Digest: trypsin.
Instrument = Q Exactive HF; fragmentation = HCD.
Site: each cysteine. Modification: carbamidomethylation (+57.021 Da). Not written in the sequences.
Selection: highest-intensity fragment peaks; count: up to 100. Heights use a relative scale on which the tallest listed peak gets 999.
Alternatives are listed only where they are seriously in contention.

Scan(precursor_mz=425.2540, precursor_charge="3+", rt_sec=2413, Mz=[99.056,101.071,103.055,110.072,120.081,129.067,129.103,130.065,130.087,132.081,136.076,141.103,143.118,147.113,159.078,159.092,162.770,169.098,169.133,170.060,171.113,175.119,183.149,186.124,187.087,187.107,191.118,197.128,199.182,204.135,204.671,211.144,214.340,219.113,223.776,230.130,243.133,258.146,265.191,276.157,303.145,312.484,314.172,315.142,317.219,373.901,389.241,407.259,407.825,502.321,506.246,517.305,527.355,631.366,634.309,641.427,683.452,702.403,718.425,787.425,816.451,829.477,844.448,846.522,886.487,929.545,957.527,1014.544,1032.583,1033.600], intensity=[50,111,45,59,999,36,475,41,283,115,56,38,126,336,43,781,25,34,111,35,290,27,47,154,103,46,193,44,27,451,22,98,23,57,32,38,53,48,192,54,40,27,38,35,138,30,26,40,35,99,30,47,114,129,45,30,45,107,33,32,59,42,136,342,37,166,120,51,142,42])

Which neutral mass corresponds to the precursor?
1272.740 Da, found by subtracting 1.00728 from the m/z and multiplying the difference by 3.

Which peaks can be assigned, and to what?
147.11: y1 +K; 204.14: y2 +G; 317.22: y3 +L; 527.36: y5 +PL; 683.45: y6 +R; 846.52: y7 +Y; 171.11: b2 +LG; 844.45: b7; 957.53: b8 +L; 129.10: y1-18; 130.09: y1-17; 186.12: y2-18; 187.11: y2-17; 143.12: a2; 816.45: a7; 101.07: int GA-28; 129.07: int GA; 183.15: int PL-28; 211.14: int PL; 136.08: imm(Y); 159.09: imm(W)

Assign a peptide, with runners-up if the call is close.
1. LGAWYRPLLGK (99%)

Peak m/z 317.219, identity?
The ion observed at m/z 317.219 is y3. It represents the last 3 residues (LGK), charge 1+.

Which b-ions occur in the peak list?
b2, b7 and b8.